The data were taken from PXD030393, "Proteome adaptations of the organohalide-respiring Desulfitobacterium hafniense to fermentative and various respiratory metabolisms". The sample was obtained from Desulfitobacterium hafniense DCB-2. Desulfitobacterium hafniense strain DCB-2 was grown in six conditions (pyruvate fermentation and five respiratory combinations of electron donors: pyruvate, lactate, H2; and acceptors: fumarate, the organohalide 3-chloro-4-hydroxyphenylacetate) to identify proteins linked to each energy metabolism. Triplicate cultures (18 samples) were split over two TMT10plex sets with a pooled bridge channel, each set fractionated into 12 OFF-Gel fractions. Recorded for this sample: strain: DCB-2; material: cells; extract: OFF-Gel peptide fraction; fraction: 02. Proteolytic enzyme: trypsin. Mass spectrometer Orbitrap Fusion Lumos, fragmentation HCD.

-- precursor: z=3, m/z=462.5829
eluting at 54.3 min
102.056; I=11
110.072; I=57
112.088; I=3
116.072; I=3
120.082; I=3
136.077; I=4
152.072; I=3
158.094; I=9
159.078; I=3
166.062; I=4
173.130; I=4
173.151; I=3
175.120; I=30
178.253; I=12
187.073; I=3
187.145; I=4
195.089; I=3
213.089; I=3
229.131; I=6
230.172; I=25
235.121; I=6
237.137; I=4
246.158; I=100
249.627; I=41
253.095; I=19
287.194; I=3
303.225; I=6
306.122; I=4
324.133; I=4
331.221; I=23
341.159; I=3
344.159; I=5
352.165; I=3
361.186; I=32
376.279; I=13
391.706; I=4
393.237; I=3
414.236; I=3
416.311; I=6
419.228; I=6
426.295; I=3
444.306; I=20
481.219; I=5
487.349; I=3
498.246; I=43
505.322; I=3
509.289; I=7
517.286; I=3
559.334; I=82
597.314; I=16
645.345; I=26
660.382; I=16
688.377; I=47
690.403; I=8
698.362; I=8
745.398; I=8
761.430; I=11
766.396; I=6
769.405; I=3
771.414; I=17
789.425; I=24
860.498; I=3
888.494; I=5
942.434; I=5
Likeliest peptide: (tmt)-TIDETVHN(deam)AR (0.99)
Chemical formula: C55[13C]4H97N16[15N]O21
Calculated mass: 1384.7149 Da
Intensity explained: 82%
Cleavages seen: 9 of 9
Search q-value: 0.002
Source protein: Cupin 2 conserved barrel domain protein (Dhaf_0788, B8FWW6)
Location: 5-14
Species: Desulfitobacterium hafniense
Stretches of unproven order: none
Peak labels: 246.158 y2 | 559.334 b3 | 110.072 imm(H) | 688.377 b4 | 498.246 y4 | 249.627 y4 2+ | 361.186 y3 | 175.120 y1 | 230.172 tag ion | 789.425 b5 | 331.221 b1 | 444.306 b2 | 253.095 internal-HN(deam) | 771.414 b5-H2O | 597.314 y5 | 660.382 a4 | 102.056 imm(E) | 761.430 a5 | 158.094 y1-NH3 | 698.362 y6 | 416.311 a2 | 303.225 a1 | 229.131 y2-NH3 | 481.219 y4-NH3 | 942.434 y8 | 344.159 y3-NH3 | 888.494 b6 | 324.133 internal-HN(deam)A | 237.137 internal-VH | 187.073 internal-N(deam)A | 159.078 internal-N(deam)A-CO | 112.088 imm(R-NH3) | 860.498 a6 | 426.295 b2-H2O | 352.165 internal-VHN(deam)